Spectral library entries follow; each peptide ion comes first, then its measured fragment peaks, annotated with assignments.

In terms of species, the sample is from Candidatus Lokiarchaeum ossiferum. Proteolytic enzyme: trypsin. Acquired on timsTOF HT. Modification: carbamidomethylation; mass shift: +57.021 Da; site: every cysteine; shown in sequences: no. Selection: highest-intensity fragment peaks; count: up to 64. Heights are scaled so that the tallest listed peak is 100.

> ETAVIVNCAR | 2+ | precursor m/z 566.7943
```
productMz 213.084 ab 3 ann b2-H2O
productMz 231.097 ab 2 ann b2
productMz 266.112 ab 3
productMz 272.156 ab 1
productMz 284.121 ab 12 ann b3-H2O
productMz 302.133 ab 12 ann b3
productMz 337.184 ab 2
productMz 355.197 ab 13
productMz 366.694 ab 3 ann y6++
productMz 373.207 ab 5 ann a4
productMz 383.192 ab 12 ann b4-H2O
productMz 401.203 ab 11 ann b4
productMz 406.186 ab 4 ann y3
productMz 468.282 ab 2
productMz 486.291 ab 2 ann a5
productMz 496.277 ab 5 ann b5-H2O
productMz 503.204 ab 2 ann y4-NH3
productMz 514.289 ab 4 ann b5
productMz 520.230 ab 31 ann y4
productMz 531.197 ab 1
productMz 595.346 ab 1 ann b6-H2O
productMz 602.275 ab 2 ann y5-NH3
productMz 619.299 ab 77 ann y5
productMz 619.446 ab 1
productMz 630.270 ab 2
productMz 715.361 ab 2 ann y6-NH3
productMz 732.384 ab 100 ann y6
productMz 732.544 ab 2
productMz 831.453 ab 25 ann y7
productMz 902.490 ab 25 ann y8
productMz 903.481 ab 1
productMz 1003.538 ab 1 ann y9
```
P(correct): 99%